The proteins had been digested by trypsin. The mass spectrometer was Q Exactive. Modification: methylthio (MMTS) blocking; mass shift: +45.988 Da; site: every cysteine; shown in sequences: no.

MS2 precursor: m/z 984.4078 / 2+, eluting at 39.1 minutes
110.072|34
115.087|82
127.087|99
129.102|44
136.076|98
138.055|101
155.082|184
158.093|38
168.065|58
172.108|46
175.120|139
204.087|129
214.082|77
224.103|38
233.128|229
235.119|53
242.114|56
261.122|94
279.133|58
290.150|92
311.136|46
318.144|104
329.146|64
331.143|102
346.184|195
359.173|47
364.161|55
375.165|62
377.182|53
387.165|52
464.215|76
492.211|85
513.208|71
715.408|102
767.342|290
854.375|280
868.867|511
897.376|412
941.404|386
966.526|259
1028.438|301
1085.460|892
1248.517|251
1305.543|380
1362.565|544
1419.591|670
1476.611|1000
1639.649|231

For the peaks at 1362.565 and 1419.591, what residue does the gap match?
The spacing of 57.026 matches glycine (G), whose residue mass is 57.021.

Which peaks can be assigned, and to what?
175.120 -> y(1) +R, 346.184 -> y(4) +GGG, 767.342 -> y(9), 854.375 -> y(10) +S, 941.404 -> y(11) +S, 1028.438 -> y(12) +S, 1085.460 -> y(13) +G, 1248.517 -> y(14) +Y, 1305.543 -> y(15) +G, 1362.565 -> y(16) +G, 1419.591 -> y(17) +G, 1476.611 -> y(18) +G, 868.867 -> y(20)++ +PY, 897.376 -> y(21)++ +G, 329.146 -> b(4), 492.211 -> b(5) +Y, 158.093 -> y(1)-NH3, 214.082 -> b(3)-H2O, 311.136 -> b(4)-H2O, 464.215 -> a(5), 127.087 -> int(GP-CO), 155.082 -> int(GP), 224.103 -> int(SGP-H2O), 233.128 -> int(PY-CO), 242.114 -> int(SGP), 261.122 -> int(PY), 318.144 -> int(GPY), 375.165 -> int(GPYG), 136.076 -> immonium Y

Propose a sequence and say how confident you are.
SSGPYGGGGYGSSSGGGSYGGGR - 0.99